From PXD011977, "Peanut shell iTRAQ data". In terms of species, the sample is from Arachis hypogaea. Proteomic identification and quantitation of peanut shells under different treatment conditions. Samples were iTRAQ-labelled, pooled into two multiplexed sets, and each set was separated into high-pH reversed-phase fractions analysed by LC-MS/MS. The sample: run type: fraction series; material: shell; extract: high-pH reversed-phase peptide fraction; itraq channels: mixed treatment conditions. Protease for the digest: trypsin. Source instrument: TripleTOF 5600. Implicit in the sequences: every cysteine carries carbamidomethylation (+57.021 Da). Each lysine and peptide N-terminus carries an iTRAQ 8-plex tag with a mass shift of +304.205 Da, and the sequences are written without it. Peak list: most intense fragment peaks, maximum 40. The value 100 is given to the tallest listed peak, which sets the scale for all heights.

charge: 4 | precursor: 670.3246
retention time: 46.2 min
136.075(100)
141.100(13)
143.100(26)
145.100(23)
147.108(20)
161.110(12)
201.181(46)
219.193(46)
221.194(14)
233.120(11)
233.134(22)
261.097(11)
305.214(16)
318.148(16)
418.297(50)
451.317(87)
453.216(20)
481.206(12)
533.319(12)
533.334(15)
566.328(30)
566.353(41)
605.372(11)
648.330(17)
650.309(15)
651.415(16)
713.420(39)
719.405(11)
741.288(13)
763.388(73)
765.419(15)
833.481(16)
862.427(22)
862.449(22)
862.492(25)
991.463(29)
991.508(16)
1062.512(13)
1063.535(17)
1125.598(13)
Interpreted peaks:
- 451.32: y1 +K
- 566.35: y2 +D
- 713.42: y3 +F
- 650.31: y7 2+
- 418.30: b1 +I
- 533.32: b2 +N[Deamidated]
- 763.39: b4 +DD
- 862.45: b5 +V
- 1062.51: b7 +EA
- 481.21: internal PYGY
- 741.29: internal PYGYME
- 136.08: imm. Y
- 305.21: whole tag
Top hit: IN[Deamidated]DDVEAPYGYMEYFDK
Probability: 0.50
Other contenders: LN[Deamidated]DDVEAPYGYMEYFDK (0.50)
Measured neutral mass: 2677.269 Da